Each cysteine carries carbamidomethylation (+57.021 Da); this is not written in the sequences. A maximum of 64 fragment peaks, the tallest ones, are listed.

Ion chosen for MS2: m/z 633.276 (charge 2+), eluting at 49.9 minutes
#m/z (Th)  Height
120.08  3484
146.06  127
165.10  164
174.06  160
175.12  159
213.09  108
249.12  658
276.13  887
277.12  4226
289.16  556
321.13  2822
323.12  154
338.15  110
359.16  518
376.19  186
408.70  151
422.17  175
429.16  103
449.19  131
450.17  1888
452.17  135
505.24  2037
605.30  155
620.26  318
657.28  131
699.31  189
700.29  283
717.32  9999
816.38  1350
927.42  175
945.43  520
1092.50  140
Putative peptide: (carb)-MFQVPDSEGGR - 90%
Share of listed intensity explained: 63%
Precursor neutral mass: 1264.537 Da
Matched peaks: y7 717.32 | imm(F) 120.08 | y5 505.24 | y8 816.38 | internal FQ 276.13 | y3 289.16 | y7 2+ 359.16 | y6 620.26 | y7-NH3 700.29 | y7-H2O 699.31 | y9-NH3 927.42 | y1 175.12 | y8 2+ 408.70 | internal PD 213.09 | internal PDSE 429.16

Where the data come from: Sampled organism(s): Homo sapiens. enzyme=trypsin. Note that fragmentation was by HCD.